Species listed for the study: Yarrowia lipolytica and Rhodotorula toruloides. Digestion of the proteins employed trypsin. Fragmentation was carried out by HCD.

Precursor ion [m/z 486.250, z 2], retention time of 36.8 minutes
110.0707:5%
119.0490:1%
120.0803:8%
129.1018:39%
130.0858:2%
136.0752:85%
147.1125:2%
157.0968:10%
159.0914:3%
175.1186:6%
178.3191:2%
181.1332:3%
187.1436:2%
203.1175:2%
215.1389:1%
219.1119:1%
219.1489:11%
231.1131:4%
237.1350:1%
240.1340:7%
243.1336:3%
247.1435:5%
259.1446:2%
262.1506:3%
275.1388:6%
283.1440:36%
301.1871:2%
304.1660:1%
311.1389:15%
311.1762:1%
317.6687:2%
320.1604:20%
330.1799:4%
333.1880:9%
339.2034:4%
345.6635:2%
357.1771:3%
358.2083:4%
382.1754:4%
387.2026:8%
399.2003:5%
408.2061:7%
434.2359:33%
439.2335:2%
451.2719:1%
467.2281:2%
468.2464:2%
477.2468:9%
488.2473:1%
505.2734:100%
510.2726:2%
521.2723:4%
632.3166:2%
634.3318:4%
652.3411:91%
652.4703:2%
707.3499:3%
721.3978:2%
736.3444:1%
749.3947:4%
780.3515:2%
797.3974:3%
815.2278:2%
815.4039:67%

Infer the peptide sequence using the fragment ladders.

Precursor m/z = 486.250, charge = 2+, neutral mass = 970.485 Da.

In the y series, reading runs from the C-terminus and begins at water plus a proton (19.018):
y1 175.1186: +156.1008 = R
y2 262.1506: +87.0320 = S
y3 333.1880: +71.0374 = A
y4 434.2359: +101.0479 = T
y5 505.2734: +71.0375 = A
y6 652.3411: +147.0677 = F
y7 815.4039: +163.0628 = Y
MH+ - last y ion: 156.09 = possibly R, or G + V (order not shown)

b series from the N-terminal end, starting value H+ (1.007):
b? 157.0968: +156.0895 = possibly R, or G + V (order not shown)
b? 320.1604: +163.0636 = Y
b? 467.2281: +147.0677 = F

Result: [156.0895]YFATASR, incomplete where a mass is shown.

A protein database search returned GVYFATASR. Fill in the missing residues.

- GV: calculated 156.090, observed 156.0895
Calculated mass 970.487 Da; observed 970.485 Da.

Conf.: 0.99
Peak assignments:
175.12: y1
262.15: y2
333.19: y3
434.24: y4
505.27: y5
652.34: y6
815.40: y7
408.21: y7^2
157.10: b2
320.16: b3
467.23: b4
488.25: y5-17
634.33: y6-18
317.67: y6-18^2
399.20: y7-18^2
129.10: a2
439.23: a4
477.25: p-18^2
219.11: internal-FA
283.14: internal-YF-28
311.14: internal-YF
382.18: internal-YFA
120.08: immonium F
136.08: immonium Y